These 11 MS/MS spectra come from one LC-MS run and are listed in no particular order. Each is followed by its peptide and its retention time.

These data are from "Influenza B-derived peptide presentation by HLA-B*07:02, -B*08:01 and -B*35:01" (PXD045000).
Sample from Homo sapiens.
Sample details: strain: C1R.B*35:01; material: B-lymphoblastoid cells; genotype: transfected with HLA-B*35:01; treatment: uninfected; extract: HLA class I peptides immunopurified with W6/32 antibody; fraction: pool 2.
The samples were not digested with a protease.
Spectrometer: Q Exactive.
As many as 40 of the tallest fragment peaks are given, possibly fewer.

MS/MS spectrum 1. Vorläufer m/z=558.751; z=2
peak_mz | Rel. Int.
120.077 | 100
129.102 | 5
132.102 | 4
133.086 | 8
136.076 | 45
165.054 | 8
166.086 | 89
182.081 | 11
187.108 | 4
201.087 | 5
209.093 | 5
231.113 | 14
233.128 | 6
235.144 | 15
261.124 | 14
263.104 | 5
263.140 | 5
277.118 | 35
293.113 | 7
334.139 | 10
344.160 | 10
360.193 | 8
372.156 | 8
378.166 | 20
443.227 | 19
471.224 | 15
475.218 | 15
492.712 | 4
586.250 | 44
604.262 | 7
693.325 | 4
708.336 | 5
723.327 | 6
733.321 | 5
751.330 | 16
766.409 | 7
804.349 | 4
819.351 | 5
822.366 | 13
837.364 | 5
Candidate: EPYVDFAEF [high]
Peaks accounted for:
ion	m/z
imm(Y)	136.076
y1	166.086
int. AE	201.087
b2-18	209.093
int. PY-28	233.128
int. YV-28	235.144
int. PY	261.124
int. DF	263.104
int. YV	263.140
y2-18	277.118
int. DFA	334.139
int. PYV	360.193
b3-18	372.156
int. YVD	378.166
b4-18	471.224
int. PYVD	475.218
b5-18	586.250
b5	604.262
int. PYVDFA	693.325
b6-18	733.321
b6	751.330
b7-18	804.349
b7	822.366
RT (min): 75.1

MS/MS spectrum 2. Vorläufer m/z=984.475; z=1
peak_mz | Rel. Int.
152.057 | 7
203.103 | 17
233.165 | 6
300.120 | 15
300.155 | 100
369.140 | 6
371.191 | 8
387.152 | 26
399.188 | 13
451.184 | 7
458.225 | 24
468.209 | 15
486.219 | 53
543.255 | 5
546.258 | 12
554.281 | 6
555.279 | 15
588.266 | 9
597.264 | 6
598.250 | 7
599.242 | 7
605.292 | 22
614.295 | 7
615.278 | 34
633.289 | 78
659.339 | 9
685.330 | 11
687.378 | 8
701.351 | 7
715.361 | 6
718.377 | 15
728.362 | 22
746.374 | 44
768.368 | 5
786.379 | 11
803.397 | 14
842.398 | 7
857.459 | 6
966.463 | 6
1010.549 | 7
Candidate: SPSDVFIGY [high]
Peaks accounted for:
ion	m/z
int. PSD	300.120
b4-18	369.140
b4	387.152
int. PSDV	399.188
a5	458.225
b5-18	468.209
b5	486.219
int. PSDVF	546.258
a6	605.292
b6-18	615.278
b6	633.289
int. PSDVFI	659.339
a7	718.377
b7-18	728.362
b7	746.374
b8	803.397
precursor-18	966.463
RT (min): 64.2

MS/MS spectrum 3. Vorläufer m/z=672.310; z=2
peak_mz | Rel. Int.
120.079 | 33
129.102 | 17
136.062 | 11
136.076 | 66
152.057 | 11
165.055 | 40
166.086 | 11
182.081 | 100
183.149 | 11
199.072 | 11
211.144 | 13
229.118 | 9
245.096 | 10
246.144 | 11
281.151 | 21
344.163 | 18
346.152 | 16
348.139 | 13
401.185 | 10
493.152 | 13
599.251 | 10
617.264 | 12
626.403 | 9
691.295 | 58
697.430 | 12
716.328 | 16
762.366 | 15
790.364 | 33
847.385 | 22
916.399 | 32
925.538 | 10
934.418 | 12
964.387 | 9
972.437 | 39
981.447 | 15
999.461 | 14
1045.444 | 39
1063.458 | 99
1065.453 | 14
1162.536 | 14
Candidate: VPFCPM[+15.9949]VGSEVY [high]
Peaks accounted for:
ion	m/z
imm(F)	120.079
imm(Y)	136.076
y1	182.081
int. EV	229.118
int. PM[+15.9949]	245.096
y2	281.151
int. PM[+15.9949]V	344.163
int. PFC	348.139
int. PM[+15.9949]VG	401.185
int. PM[+15.9949]VGSE	617.264
b6	691.295
a7	762.366
b7	790.364
b8	847.385
b9-18	916.399
b9	934.418
b10-64	999.461
b10-18	1045.444
b10	1063.458
b11	1162.536
RT (min): 67.0

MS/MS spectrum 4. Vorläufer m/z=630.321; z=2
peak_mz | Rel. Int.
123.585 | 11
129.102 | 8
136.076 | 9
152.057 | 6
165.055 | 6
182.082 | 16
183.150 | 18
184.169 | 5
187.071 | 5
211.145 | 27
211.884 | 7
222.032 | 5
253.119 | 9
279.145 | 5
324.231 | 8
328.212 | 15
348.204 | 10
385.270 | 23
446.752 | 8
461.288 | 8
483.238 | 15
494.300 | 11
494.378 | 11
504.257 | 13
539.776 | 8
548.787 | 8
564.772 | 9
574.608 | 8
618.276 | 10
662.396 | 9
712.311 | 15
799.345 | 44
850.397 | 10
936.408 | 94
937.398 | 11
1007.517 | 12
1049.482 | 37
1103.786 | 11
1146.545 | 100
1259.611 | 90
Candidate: LPLHSSKEDAY [high]
Peaks accounted for:
ion	m/z
imm(Y)	136.076
y1	182.082
a2	183.150
int. DA	187.071
b2	211.145
y2	253.119
b3	324.231
int. PLH	348.204
b8^2	446.752
b4	461.288
b9^2	504.257
b10^2	539.776
y10-18^2	564.772
y6	712.311
y7	799.345
y8	936.408
b9	1007.517
y9	1049.482
y10	1146.545
RT (min): 27.3

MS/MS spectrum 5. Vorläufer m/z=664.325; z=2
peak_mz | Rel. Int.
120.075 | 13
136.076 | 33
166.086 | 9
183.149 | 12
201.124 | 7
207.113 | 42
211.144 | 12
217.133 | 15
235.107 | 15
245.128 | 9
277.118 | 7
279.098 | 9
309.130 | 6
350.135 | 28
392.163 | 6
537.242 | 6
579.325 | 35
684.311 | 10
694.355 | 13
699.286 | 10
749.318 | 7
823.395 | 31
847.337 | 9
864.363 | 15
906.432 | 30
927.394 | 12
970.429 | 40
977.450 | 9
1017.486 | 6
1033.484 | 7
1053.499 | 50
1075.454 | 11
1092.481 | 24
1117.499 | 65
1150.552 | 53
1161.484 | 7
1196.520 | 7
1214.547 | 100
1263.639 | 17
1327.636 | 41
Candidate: LPFM[+15.9949]EDLRQY [high]
Peaks accounted for:
ion	m/z
imm(Y)	136.076
a2	183.149
b2	211.144
int. PF-28	217.133
int. PF	245.128
int. PFM[+15.9949]	392.163
y4	579.325
y5	694.355
b6	749.318
y6	823.395
y7-64	906.432
y7	970.429
y8-64	1053.499
y8	1117.499
y9-64	1150.552
y9	1214.547
precursor	1327.636
Further peaks fit a co-eluting peptide: AYDIGNHFNEF/2 at m/z 663.79, with y1 166.086, b2 235.107, b3 350.135, y7 864.363, y8 977.450, y9 1092.481
RT (min): 53.4

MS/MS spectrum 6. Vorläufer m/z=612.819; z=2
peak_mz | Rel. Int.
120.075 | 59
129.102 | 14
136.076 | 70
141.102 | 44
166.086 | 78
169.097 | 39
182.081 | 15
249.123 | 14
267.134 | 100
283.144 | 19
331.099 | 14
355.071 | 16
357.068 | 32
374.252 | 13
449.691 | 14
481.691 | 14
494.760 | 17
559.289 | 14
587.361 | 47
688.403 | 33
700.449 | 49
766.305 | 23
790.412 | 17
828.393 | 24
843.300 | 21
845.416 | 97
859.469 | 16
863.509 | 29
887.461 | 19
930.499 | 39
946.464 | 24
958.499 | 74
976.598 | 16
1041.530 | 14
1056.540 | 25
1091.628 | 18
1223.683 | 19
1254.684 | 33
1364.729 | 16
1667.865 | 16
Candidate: APFDKTANITF [high]
Peaks accounted for:
ion	m/z
a2	141.102
y1	166.086
b2	169.097
y2-18	249.123
y2	267.134
b5	559.289
b8-17	828.393
b8	845.416
b9	958.499
b10-18	1041.530
y9	1056.540
RT (min): 53.1

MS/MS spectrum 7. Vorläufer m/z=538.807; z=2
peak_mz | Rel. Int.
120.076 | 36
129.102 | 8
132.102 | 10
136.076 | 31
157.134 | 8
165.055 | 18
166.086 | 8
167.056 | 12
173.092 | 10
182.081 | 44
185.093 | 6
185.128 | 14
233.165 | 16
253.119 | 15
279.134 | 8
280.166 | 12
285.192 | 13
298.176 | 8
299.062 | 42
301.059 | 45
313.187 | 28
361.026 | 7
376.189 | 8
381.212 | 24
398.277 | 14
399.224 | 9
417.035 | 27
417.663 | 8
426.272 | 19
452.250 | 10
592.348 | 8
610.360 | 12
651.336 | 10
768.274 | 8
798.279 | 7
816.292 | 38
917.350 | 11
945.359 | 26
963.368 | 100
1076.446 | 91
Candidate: IAAGIPSITAY [high]
Peaks accounted for:
ion	m/z
imm(Y)	136.076
a2	157.134
y1	182.081
b2	185.128
y2	253.119
int. IPS-18	280.166
a4	285.192
int. IPS	298.176
b4	313.187
a5	398.277
int. PSIT	399.224
b5	426.272
b7-18	592.348
b7	610.360
y6	651.336
RT (min): 64.6

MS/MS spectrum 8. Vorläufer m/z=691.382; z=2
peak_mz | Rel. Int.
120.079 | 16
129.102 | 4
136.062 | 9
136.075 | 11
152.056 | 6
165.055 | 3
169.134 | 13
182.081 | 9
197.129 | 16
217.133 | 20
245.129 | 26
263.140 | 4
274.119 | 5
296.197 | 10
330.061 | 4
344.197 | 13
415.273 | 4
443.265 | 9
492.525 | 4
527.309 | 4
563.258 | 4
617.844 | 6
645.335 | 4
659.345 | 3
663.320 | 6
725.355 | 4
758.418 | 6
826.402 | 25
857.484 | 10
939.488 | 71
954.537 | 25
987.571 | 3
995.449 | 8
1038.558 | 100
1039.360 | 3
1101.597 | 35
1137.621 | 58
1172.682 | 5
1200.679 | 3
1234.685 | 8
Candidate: FPVVITRSSNVY [high]
Peaks accounted for:
ion	m/z
imm(F)	120.079
imm(Y)	136.075
int. PV-28	169.134
y1	182.081
int. PV	197.129
a2	217.133
b2	245.129
y2-18	263.140
int. PVV	296.197
b3	344.197
a4	415.273
b4	443.265
y11^2	617.844
y6	725.355
y7	826.402
y8	939.488
b9	987.571
y9	1038.558
b10	1101.597
y10	1137.621
a11	1172.682
b11	1200.679
y11	1234.685
RT (min): 50.9

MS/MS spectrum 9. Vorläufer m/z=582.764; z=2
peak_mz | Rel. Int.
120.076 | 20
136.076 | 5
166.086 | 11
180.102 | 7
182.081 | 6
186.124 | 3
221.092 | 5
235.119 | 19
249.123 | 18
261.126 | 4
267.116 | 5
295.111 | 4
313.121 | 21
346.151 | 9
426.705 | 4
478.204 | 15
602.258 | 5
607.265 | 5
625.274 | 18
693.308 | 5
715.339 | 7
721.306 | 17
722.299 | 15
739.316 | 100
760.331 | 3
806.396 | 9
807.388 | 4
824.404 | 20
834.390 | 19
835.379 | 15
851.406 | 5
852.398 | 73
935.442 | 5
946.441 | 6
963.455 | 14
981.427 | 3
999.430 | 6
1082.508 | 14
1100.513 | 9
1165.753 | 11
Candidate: HPENFNLM[+15.9949]F [high]
Peaks accounted for:
ion	m/z
y1	166.086
b2	235.119
y2-64	249.123
int. LM[+15.9949]	261.126
y2-18	295.111
y2	313.121
b3-18	346.151
b7^2	426.705
b4	478.204
int. PENFN	602.258
b5-18	607.265
b5	625.274
int. PENFNL	715.339
b6-18	721.306
b6	739.316
a7	824.404
b7-18	834.390
b7-17	835.379
b7	852.398
b8-64	935.442
y8-64	963.455
b8-18	981.427
b8	999.430
RT (min): 54.2

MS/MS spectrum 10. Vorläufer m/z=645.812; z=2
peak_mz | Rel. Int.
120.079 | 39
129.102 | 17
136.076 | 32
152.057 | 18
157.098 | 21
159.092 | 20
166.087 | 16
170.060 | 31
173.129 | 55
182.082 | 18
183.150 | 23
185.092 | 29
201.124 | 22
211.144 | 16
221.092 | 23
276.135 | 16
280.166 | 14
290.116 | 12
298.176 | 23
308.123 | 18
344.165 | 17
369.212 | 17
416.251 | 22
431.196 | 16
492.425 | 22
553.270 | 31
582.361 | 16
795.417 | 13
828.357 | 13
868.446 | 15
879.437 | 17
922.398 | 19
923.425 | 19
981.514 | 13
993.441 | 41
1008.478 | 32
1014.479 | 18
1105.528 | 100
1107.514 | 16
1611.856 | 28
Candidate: SPLAEQFSHQF [high]
Peaks accounted for:
ion	m/z
imm(F)	120.079
a2	157.098
y1	166.087
b2	185.092
y2-18	276.135
b3-18	280.166
b3	298.176
b4	369.212
y3	431.196
y7	922.398
y8	993.441
b10-18	1107.514
RT (min): 50.8

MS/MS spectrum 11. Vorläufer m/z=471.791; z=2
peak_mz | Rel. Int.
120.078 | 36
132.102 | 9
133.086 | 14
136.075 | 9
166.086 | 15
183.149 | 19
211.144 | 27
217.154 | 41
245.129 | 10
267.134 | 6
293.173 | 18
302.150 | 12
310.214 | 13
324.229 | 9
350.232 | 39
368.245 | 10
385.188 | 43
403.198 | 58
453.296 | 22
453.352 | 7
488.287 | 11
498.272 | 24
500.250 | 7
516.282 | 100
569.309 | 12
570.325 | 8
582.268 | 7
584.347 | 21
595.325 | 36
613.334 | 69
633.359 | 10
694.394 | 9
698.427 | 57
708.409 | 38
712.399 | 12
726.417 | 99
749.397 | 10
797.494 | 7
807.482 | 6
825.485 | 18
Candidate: IPFGTPIVV [fairly high]
Peaks accounted for:
ion	m/z
a2	183.149
b2	211.144
y2	217.154
int. PF	245.129
int. PFG	302.150
int. PIV	310.214
int. PFGT	403.198
a5	488.287
b5-18	498.272
int. PFGTP	500.250
b5	516.282
b6-18	595.325
b6	613.334
a7	698.427
b7-18	708.409
b7	726.417
a8	797.494
b8-18	807.482
b8	825.485
RT (min): 73.4